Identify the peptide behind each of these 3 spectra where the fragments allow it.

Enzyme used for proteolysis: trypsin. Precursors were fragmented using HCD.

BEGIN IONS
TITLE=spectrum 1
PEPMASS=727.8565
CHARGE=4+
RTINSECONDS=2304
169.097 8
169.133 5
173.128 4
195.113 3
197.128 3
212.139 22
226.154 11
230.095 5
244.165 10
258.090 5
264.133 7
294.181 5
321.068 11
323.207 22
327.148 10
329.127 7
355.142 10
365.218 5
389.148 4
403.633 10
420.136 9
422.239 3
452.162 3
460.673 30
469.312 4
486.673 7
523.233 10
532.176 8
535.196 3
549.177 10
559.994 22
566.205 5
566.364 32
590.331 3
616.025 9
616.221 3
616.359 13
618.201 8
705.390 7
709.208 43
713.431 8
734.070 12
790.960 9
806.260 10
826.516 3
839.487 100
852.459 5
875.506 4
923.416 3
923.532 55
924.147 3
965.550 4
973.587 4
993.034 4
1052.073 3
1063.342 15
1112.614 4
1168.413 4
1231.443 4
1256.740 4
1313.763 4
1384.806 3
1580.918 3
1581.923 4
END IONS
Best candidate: C(cam)C(cam)VEC(cam)PPC(cam)PAPPVAGPSVFLFPPKPK [very high]
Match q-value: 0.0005
Annotated peaks:
mz,ion
169.097,int. PA
169.133,int. PV-CO
195.113,int. PP
197.128,int. PV
226.154,y2-H2O
230.095,int. C(cam)P-CO
244.165,y2
258.090,int. C(cam)P
294.181,int. PPV
321.068,b2
323.207,int. PPK
329.127,int. C(cam)PA
355.142,int. C(cam)PP
365.218,int. APPV
389.148,int. C(cam)VE
420.136,b3
422.239,int. PPVAG
469.312,y4
523.233,int. PPC(cam)PA
549.177,b4
559.994,y16(3+)
566.364,y5
616.025,y18(3+)
616.359,y18(3+) 13C
709.208,b5
713.431,y6
734.070,y21(3+)
790.960,y15(2+)
806.260,b6
826.516,y7
839.487,y16(2+)
923.532,y18(2+)
973.587,y8
1052.073,y20(2+)
1063.342,b8
1231.443,b10
1256.740,y11
1313.763,y12
1384.806,y13
1580.918,y15
1581.923,y15 13C

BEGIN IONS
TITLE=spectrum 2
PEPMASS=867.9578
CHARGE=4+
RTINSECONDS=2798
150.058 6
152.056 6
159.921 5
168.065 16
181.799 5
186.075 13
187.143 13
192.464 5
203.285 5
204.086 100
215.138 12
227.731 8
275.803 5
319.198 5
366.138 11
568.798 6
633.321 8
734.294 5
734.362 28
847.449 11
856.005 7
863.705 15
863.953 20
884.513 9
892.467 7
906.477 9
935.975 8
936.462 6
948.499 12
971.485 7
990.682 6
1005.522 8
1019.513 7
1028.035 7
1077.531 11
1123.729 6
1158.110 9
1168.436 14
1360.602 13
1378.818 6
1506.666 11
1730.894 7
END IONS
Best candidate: TLAQLNPESSLFIIASKTFTTQETITNAETAK [high]
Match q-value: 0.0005
Annotated peaks:
mz,ion
187.143,a2
215.138,b2
319.198,y3
633.321,y6
734.362,y7
847.449,y8
863.705,parent-NH3(4+)
863.953,parent-NH3(4+) 13C
892.467,y16(2+)
935.975,y17(2+)
936.462,b9-H2O
948.499,y9
971.485,y18(2+)
1019.513,y19-NH3(2+)
1028.035,y19(2+)
1077.531,y10
1158.110,y21(2+)

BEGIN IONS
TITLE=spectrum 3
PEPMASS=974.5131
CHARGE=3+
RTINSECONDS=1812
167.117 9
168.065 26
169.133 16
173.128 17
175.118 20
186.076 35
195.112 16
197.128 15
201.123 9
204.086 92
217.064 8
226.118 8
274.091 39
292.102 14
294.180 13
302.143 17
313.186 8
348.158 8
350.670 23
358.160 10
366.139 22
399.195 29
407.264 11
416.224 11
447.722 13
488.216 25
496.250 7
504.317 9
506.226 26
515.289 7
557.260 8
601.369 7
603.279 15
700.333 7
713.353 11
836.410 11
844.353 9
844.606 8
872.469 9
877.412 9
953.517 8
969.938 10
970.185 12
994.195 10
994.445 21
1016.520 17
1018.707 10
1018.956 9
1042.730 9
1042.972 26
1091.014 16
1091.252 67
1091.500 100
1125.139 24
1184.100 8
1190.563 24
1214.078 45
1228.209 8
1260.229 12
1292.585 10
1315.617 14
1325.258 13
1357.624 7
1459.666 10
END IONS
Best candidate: PVTVTRTTITTTTTSSSGLGSPM(ox)IVGSPR [low]
Annotated peaks:
mz,ion
169.133,a2
175.118,y1
197.128,b2
399.195,y4-NH3
416.224,y4
515.289,y5
872.469,y8
953.517,b19(2+)
1016.520,y10